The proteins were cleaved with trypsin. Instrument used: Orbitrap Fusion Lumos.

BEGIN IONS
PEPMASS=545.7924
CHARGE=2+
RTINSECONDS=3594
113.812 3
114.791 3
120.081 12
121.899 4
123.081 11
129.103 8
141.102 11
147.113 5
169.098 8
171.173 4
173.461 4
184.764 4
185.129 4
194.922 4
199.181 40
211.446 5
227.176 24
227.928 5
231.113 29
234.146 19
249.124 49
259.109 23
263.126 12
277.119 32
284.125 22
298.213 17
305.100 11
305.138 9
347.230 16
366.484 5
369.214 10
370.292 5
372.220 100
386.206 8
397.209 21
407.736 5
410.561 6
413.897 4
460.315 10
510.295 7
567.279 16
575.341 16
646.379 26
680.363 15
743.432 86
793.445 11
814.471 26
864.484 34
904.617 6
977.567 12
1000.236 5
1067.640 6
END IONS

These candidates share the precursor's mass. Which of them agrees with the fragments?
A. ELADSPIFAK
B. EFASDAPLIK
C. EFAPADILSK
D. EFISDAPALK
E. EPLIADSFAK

The answer is C, EFAPADILSK. Matched b and y ions: 1 for A, 6 for B, 11 for C, 4 for D and 3 for E.

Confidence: 99%
Peak annotations: 147.113 -> y1; 234.146 -> y2; 347.230 -> y3; 460.315 -> y4; 575.341 -> y5; 646.379 -> y6; 743.432 -> y7; 372.220 -> y7^2; 814.471 -> y8; 407.736 -> y8^2; 277.119 -> b2; 129.103 -> y1-H2O; 259.109 -> b2-H2O; 249.124 -> a2; 141.102 -> int AP-CO; 169.098 -> int AP; 199.181 -> int IL-CO; 227.176 -> int IL; 284.125 -> int PAD; 397.209 -> int PADI; 510.295 -> int PADIL; 120.081 -> F immonium